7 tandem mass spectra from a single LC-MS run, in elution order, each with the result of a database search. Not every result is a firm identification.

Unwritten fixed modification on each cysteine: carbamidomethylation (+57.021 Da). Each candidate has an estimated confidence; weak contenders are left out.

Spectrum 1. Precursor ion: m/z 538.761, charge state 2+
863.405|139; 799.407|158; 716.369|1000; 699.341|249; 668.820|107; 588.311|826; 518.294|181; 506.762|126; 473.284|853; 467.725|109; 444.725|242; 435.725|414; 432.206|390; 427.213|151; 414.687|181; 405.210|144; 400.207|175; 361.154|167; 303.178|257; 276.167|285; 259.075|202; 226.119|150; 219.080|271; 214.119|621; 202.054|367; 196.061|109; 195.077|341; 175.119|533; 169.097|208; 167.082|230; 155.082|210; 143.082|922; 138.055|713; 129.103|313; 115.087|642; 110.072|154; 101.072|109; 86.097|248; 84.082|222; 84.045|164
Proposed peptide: AAAM[Oxidation]QDGLQR (very high, 99%)
Mods: oxidation on M4; Protein match: Formimidoyltransferase-cyclodeaminase (FTCD, A0A671YZ77); Organism: Sparus aurata; Observed mass: 1075.507 Da; Residues the ladder does not order: G7-L8
Marked peaks: 84.05 [Imm-Q-NH3]; 86.10 [Imm-L/I]; 101.07 [Imm-Q]; 115.09 [a2+]; 143.08 [b2+]; 175.12 [y1+]; 214.12 [b3+]; 219.08 [int. AM[Oxidation]]; 303.18 [y2+]; 361.15 [b4+]; 400.21 [y7-CH4SO++]; 432.21 [y7++]; 435.73 [y8-CH4SO++]; 467.73 [y8++]; 473.28 [y4+]; 506.76 [prec-CH4SO++]; 588.31 [y5+]; 699.34 [y6-NH3+]; 716.37 [y6+]; 799.41 [y7-CH4SO+]; 863.41 [y7+]

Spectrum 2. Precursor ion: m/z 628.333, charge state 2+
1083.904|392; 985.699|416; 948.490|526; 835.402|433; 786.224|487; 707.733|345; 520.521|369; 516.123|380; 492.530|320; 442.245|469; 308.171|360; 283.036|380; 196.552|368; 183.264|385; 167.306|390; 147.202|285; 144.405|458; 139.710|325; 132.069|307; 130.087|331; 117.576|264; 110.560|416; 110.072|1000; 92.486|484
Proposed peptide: GLHLNMLNSTR (low, 60%)
Observed mass: 1254.651 Da
Marked peaks: 110.07 [Imm-H]; 308.17 [b3+]; 835.40 [y7+]; 948.49 [y8+]

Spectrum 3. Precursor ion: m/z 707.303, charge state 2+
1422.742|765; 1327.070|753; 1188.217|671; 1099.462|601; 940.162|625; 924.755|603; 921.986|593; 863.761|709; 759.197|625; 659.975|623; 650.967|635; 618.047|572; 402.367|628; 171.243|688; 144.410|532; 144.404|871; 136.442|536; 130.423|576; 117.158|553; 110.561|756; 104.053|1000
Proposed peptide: KEGEEDEESSFK (low, 60%)
Observed mass: 1412.591 Da
Marked peaks: 1099.46 [y9+]

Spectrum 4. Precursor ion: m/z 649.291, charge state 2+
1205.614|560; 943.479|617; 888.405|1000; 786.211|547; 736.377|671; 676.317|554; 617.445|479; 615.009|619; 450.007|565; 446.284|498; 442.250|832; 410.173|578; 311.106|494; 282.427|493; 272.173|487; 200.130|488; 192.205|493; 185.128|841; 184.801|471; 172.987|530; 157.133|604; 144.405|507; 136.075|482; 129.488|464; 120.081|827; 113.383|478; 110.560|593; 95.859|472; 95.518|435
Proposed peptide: M[Oxidation]YVPDSMWPR (high, 90%)
Mods: oxidation on M1; Protein match: L-glutamate gamma-semialdehyde dehydrogenase (ALDH4A1, A0A671VPN3); Organism: Sparus aurata; Observed mass: 1296.567 Da; Residues the ladder does not order: M1-Y2, P4-D5, S6-W8, P9-R10
Marked peaks: 136.08 [Imm-Y]; 272.17 [y2+]; 311.11 [b2+]; 410.17 [b3+]; 676.32 [y5+]; 888.41 [y7+]

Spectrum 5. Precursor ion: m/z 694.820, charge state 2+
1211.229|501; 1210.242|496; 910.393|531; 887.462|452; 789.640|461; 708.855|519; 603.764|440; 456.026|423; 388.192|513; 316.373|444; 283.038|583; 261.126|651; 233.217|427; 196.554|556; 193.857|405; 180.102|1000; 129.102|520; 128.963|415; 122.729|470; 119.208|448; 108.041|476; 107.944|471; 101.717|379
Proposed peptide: LM[Oxidation]AFDFGAAGNMK (low, 60%)
Observed mass: 1387.625 Da
Marked peaks: 129.10 [y1-H2O+]; 261.13 [b2+]; 910.39 [y9+]

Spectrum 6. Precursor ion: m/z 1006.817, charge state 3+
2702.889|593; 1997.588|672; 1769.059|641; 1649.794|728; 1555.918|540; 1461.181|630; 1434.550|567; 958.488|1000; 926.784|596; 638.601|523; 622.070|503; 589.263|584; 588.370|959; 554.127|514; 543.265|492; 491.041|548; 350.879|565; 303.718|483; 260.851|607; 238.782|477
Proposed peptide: unknown
Observed mass: 3017.429 Da

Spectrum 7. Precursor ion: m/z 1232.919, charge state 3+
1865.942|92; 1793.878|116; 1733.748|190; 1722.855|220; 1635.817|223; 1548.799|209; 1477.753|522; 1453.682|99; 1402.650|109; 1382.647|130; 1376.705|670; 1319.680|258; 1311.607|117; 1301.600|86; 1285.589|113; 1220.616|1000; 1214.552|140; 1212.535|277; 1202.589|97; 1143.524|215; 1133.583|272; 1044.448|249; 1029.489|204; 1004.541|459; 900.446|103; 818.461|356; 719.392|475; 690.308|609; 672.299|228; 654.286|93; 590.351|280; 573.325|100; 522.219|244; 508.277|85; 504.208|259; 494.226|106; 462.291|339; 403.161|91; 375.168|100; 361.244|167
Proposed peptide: GTSFEPAPLEGGSATSEDVAASSATGVSEWVEQTLTK (very high, 99%)
Mods: none; Protein match: Electron transfer flavoprotein subunit alpha, mitochondrial (ETFA, A0A671XRW6); Organism: Sparus aurata; Observed mass: 3695.735 Da; Residues the ladder does not order: G1-E5, P6-A7, P8-L9, S13-A14, S16-D18, V19-A20, L35-K37
Marked peaks: 361.24 [y3+]; 375.17 [b4-H2O+]; 403.16 [int. SEW]; 462.29 [y4+]; 494.23 [a5+]; 504.21 [b5-H2O+]; 508.28 [int. PAPLE]; 522.22 [b5+]; 573.33 [y5-NH3+]; 590.35 [y5+]; 672.30 [b7-H2O+]; 690.31 [b7+]; 719.39 [y6+]; 818.46 [y7+]; 900.45 [b9+]; 1004.54 [y8+]; 1029.49 [b10+]; 1133.58 [y9+]; 1143.52 [b12+]; 1220.62 [y10+]; 1301.60 [b14+]; 1319.68 [y11+]; 1376.71 [y12+]; 1402.65 [b15+]; 1477.75 [y13+]; 1548.80 [y14+]; 1635.82 [y15+]; 1722.86 [y16+]; 1733.75 [b18+]; 1793.88 [y17+]

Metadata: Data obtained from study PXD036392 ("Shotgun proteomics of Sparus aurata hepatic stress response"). In terms of species, the sample is from Sparus aurata. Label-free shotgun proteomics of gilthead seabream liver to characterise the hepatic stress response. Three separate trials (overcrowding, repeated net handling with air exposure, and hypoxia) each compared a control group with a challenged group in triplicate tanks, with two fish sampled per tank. The protein sample was treated with trypsin for digestion. Instrument = Q Exactive.